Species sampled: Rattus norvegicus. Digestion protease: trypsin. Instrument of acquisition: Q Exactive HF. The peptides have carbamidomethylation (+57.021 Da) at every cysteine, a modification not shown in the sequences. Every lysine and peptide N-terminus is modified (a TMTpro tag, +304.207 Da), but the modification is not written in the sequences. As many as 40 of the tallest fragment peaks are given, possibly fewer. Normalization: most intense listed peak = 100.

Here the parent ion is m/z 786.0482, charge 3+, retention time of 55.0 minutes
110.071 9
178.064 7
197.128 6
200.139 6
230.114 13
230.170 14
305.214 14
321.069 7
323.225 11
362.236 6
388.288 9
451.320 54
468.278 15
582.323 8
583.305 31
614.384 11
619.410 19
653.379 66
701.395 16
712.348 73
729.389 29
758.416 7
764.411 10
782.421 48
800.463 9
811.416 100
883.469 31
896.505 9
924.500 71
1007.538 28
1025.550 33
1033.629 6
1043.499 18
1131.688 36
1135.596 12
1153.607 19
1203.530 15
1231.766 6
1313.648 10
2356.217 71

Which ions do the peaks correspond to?
230.114 → internal TQ
305.214 → intact tag
321.069 → internal CC
451.320 → y1
468.278 → b1
583.305 → b2
653.379 → y3
712.348 → b3
764.411 → y4-18
782.421 → y4
811.416 → b4
883.469 → y5
896.505 → a5
924.500 → b5
1007.538 → b6-18
1025.550 → b6
1043.499 → y6
1135.596 → b7-18
1153.607 → b7
1203.530 → y7
1313.648 → b8

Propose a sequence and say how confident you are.
YN[+0.9840]EVLTQCCTESDK
ID confidence: 98%

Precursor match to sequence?
We calculate m/z 786.0479, so the error is +0.3 ppm.

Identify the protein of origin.
Albumin (Alb, P02770), residues 185 to 198.

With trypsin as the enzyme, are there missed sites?
No.